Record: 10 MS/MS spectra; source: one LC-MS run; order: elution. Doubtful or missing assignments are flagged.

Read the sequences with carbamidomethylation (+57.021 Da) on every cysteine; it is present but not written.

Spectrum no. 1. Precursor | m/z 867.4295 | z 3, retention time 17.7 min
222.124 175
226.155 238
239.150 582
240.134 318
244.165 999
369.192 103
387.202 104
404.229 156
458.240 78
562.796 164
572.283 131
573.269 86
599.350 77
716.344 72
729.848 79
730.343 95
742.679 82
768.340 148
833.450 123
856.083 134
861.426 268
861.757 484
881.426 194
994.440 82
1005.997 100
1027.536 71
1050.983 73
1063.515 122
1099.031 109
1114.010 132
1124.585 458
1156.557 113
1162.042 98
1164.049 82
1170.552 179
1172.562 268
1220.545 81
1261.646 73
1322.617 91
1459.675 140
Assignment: QKFADEQLNHQHPGHSFGANLPK
How sure: probable
Molecular formula: C115H170N36O34; Precursor mass error: -0.5 ppm; Backbone bonds with an ion: 10 of 22; Measured neutral mass: 2599.267 Da
Ions assigned: y2-H2O = 226.155, b2-H2O = 239.150, b2-NH3 = 240.134, y2 = 244.165, b3-NH3 = 387.202, b3 = 404.229, b4-NH3 = 458.240, y11 2+ = 562.796, b5-H2O = 572.283, b5-NH3 = 573.269, y6 = 599.350, b12-H2O 2+ = 729.848, b12-NH3 2+ = 730.343, y8 = 833.450, prec-H2O 3+ = 861.426, prec-NH3 3+ = 861.757, y18 2+ = 1005.997, y10 = 1027.536, y19 2+ = 1063.515, y20 2+ = 1099.031, b20-NH3 2+ = 1114.010, y11 = 1124.585, y21-NH3 2+ = 1164.049, b21-NH3 2+ = 1170.552, y21 2+ = 1172.562, y12 = 1261.646, b11-NH3 = 1322.617, b12-NH3 = 1459.675

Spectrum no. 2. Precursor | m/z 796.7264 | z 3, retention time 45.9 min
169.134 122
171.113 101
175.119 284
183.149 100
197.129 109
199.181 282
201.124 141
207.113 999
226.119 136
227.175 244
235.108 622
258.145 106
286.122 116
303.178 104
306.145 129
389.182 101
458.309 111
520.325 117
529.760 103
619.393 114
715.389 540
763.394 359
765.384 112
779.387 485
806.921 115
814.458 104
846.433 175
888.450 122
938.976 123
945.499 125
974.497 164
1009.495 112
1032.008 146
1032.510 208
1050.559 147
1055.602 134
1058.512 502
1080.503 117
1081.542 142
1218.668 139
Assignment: AYATMVSLGIEDKMVPVM[Oxidation]FNR
How sure: uncertain
Other possibilities: AYATMVSLGIEDKM[Oxidation]VPVMFNR (outside chance)
The site of the modification is ambiguous.
Measured neutral mass: 2387.157 Da
Ions assigned under the best match: y1 = 175.119, a2 = 207.113, b2 = 235.108, int(SLG) = 258.145, b3 = 306.145, b4-H2O = 389.182, y6-CH4SO = 715.389, y6 = 779.387, y7-CH4SO = 814.458, y8-CH4SO = 945.499, y8 = 1009.495
Further peaks fit a co-eluting peptide: YRLPQLNAVYIPDGTDDALVR [z=3] - y4 = 458.309, y8 = 846.433, b9 = 1055.602, y10 = 1058.512, b10 = 1218.668

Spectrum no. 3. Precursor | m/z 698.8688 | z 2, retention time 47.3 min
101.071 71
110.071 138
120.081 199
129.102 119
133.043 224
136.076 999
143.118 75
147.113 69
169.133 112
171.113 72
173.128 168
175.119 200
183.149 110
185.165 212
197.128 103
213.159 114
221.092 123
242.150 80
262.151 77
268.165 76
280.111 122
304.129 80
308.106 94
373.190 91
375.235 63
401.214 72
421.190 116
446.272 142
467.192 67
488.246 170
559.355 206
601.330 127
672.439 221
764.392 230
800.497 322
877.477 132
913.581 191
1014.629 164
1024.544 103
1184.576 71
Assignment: VLCFLYLSPER
How sure: secure
Molecular formula: C65H101N15O17S; Precursor mass error: +0.7 ppm; Backbone bonds with an ion: 8 of 10; Measured neutral mass: 1395.723 Da
Ions assigned: Imm-F = 120.081, Imm-C(cam) = 133.043, Imm-Y = 136.076, y1 = 175.119, a2 = 185.165, b2 = 213.159, int(CF-CO) = 280.111, int(CF) = 308.106, b3 = 373.190, y3 = 401.214, int(LCF) = 421.190, y4 = 488.246, y5 = 601.330, y6 = 764.392, y7 = 877.477, y8 = 1024.544, y9 = 1184.576
Further peaks fit a co-eluting peptide: YGYTLQILALSR [z=2] - b2 = 221.092, y2 = 262.151, y3 = 375.235, y4 = 446.272, y5 = 559.355, y6 = 672.439, y7 = 800.497, y8 = 913.581, y9 = 1014.629

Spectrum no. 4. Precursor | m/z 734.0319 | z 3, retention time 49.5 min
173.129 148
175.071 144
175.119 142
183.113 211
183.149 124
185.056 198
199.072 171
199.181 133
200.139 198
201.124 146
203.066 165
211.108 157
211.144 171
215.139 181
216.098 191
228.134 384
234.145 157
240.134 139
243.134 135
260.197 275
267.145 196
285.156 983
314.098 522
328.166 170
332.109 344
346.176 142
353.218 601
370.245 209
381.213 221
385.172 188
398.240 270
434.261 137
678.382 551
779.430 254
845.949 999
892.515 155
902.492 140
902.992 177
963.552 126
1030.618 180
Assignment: DSELSQFNQSTALTPFTVSK
How sure: probable
Molecular formula: C96H150N24O35; Precursor mass error: +2.0 ppm; Backbone bonds with an ion: 8 of 19; Measured neutral mass: 2199.074 Da
Ions assigned: a2 = 175.071, b2-H2O = 185.056, b2 = 203.066, y2 = 234.145, b3-H2O = 314.098, int(TPF-H2O) = 328.166, b3 = 332.109, int(TPF) = 346.176, y7-H2O 2+ = 381.213, y4 = 434.261, y6 = 678.382, y7 = 779.430, y8 = 892.515, y9 = 963.552

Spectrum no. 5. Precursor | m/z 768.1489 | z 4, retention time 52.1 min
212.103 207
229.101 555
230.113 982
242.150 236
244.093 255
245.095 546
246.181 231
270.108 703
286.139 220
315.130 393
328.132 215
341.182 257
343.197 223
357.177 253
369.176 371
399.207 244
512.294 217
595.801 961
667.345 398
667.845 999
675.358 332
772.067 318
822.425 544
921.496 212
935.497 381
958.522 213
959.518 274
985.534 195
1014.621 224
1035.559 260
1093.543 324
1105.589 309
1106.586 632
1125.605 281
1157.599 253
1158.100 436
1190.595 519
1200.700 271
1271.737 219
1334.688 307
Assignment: TQLQDAVPM[Oxidation]TVGQEFHAWGVLLKEEVK
How sure: probable
Molecular formula: C138H217N35O42S; Precursor mass error: +0.8 ppm; Backbone bonds with an ion: 9 of 26; Measured neutral mass: 3068.566 Da
Ions assigned: b2-H2O = 212.103, b2 = 230.113, y2 = 246.181, int(DAV) = 286.139, int(QDA) = 315.130, b3 = 343.197, int(LQD) = 357.177, y20 3+ = 772.067, y16 2+ = 935.497, y9 = 1014.621, y18 2+ = 1035.559, y20-CH4SO 2+ = 1125.605, y20 2+ = 1157.599, y20 2+ isotope = 1158.100, y10 = 1200.700, y11 = 1271.737

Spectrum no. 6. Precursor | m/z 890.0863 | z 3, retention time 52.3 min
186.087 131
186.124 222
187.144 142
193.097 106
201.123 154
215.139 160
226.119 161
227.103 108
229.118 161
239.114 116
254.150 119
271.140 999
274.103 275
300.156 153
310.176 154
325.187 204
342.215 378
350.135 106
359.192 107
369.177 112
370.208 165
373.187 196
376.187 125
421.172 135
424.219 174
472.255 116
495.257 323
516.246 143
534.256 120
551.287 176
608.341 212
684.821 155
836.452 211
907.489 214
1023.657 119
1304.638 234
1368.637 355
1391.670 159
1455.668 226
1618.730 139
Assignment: VGNVFSADLFYSPETDLFDKM[Oxidation]EK
How sure: probable
Molecular formula: C121H178N26O40S; Precursor mass error: -1.6 ppm; Backbone bonds with an ion: 6 of 22; Measured neutral mass: 2667.237 Da
Ions assigned: b3 = 271.140, int(SAD) = 274.103, int(ADL) = 300.156, a4 = 342.215, y3-CH4SO = 359.192, b4 = 370.208, int(DLF) = 376.187, int(FSAD) = 421.172, y4-NH3 = 534.256, y4 = 551.287, y11 2+ = 684.821, y11-CH4SO = 1304.638, y11 = 1368.637, y12-CH4SO = 1391.670, y12 = 1455.668, y13 = 1618.730

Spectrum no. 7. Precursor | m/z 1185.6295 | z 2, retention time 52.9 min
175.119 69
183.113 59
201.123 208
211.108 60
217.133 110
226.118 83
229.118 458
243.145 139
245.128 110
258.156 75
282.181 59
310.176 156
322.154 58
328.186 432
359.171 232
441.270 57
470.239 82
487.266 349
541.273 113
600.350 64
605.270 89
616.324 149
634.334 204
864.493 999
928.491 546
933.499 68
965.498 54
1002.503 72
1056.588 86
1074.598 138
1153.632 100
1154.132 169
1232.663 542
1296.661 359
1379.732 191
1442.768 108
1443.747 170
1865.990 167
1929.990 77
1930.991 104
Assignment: EVVLPFNKFPGVDPLLGPEM[Oxidation]R
How sure: probable
Molecular formula: C110H172N26O30S; Precursor mass error: -0.4 ppm; Backbone bonds with an ion: 8 of 20; Measured neutral mass: 2369.244 Da
Ions assigned: y1 = 175.119, a2 = 201.123, b2-H2O = 211.108, int(PF-CO) = 217.133, b2 = 229.118, int(NK) = 243.145, int(PF) = 245.128, y2-CH4SO = 258.156, b3-H2O = 310.176, y2 = 322.154, b3 = 328.186, int(PFN) = 359.171, b4 = 441.270, int(PFNK) = 487.266, y5-CH4SO = 541.273, y5 = 605.270, int(PFNKF) = 634.334, y8-CH4SO = 864.493, y8 = 928.491, y17-CH4SO 2+ = 933.499, y17 2+ = 965.498, b9-H2O = 1056.588, b9 = 1074.598, b10-H2O = 1153.632, y12-CH4SO = 1232.663, y12 = 1296.661, y13-CH4SO = 1379.732, b13 = 1442.768, y17-CH4SO = 1865.990, y17 = 1929.990, y17 isotope = 1930.991

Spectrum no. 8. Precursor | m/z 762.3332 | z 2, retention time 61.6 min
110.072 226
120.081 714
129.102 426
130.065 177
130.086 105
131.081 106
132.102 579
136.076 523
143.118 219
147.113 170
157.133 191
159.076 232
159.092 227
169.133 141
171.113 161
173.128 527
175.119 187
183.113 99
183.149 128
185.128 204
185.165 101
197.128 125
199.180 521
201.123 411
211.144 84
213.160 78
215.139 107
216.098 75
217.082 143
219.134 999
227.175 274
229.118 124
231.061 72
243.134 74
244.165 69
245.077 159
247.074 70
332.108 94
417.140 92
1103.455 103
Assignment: LLSEDEWDDMASL
How sure: probable
Molecular formula: C65H98N14O26S; Precursor mass error: +1.4 ppm; Backbone bonds with an ion: 4 of 12; Measured neutral mass: 1522.652 Da
Ions assigned: y1 = 132.102, Imm-W = 159.092, a2 = 199.180, y2-H2O = 201.123, y2 = 219.134, b2 = 227.175, int(SED) = 332.108, int(WDD) = 417.140, b9 = 1103.455

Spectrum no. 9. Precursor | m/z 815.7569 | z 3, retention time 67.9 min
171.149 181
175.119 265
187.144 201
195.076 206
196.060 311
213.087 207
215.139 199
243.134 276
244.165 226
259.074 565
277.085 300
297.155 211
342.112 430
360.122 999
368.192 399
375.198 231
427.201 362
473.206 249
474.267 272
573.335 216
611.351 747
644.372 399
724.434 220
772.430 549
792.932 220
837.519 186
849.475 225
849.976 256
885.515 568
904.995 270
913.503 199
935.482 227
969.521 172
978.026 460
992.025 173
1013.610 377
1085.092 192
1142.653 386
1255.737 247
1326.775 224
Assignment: EM[Oxidation]TLEQLEEALEKLQAVVAER
How sure: secure
Molecular formula: C104H177N27O38S; Precursor mass error: +0.8 ppm; Backbone bonds with an ion: 16 of 20; Measured neutral mass: 2444.249 Da
Ions assigned: y1 = 175.119, int(TL-CO) = 187.144, b2-CH4SO = 213.087, int(TL) = 215.139, int(LE) = 243.134, b2-H2O = 259.074, b2 = 277.085, b3-H2O = 360.122, y3 = 375.198, b4-H2O = 473.206, y4 = 474.267, y5 = 573.335, y6 = 644.372, y7 = 772.430, y14 2+ = 792.932, y15 2+ = 849.475, y15 2+ isotope = 849.976, y8 = 885.515, y16-NH3 2+ = 904.995, y16 2+ = 913.503, y17-NH3 2+ = 969.521, y17 2+ = 978.026, y9 = 1013.610, y19 2+ = 1085.092, y10 = 1142.653, y11 = 1255.737, y12 = 1326.775

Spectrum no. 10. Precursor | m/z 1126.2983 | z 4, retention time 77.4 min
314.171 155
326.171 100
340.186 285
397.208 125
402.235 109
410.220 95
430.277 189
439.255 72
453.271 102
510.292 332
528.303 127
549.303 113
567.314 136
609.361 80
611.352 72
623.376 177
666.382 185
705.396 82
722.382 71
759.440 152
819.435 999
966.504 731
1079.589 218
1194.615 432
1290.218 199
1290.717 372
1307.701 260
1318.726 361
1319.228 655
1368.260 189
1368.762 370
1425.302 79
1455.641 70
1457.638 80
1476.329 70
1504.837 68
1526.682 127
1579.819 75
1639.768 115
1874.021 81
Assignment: IAPIFYNTM[Oxidation]EDSGALPIELNVQDMNMGDVIDIFPYEGVVR
How sure: probable
Molecular formula: C201H309N47O64S3; Precursor mass error: +2.4 ppm; Backbone bonds with an ion: 12 of 39; Measured neutral mass: 4501.164 Da
Ions assigned: int(PIE) = 340.186, y7 2+ = 410.220, y4 = 430.277, int(LPIE) = 453.271, int(PIELN) = 567.314, int(PIELNV) = 666.382, b6 = 705.396, y6 = 722.382, b7 = 819.435, y8 = 966.504, y9 = 1079.589, y10 = 1194.615, y11 = 1307.701, b13 = 1455.641, b14 = 1526.682, b15 = 1639.768
Further peaks fit a co-eluting peptide: AIELTIVGPEGPLVIGVVDAFREAGLPIFGPTK [z=3] - b3 = 314.171, y4 = 402.235, b5 = 528.303, y5 = 549.303, y7 = 759.440, y18 = 1874.021

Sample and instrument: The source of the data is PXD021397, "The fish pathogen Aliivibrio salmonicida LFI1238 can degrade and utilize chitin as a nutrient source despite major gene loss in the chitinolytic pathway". Derived from Aliivibrio salmonicida LFI1238. The sample: strain: LFI1238; medium: minimal medium with 1% beta-chitin as sole carbon source; time: mid-exponential phase. Protein cleavage by trypsin. Instrument: Q Exactive (fragmentation by HCD).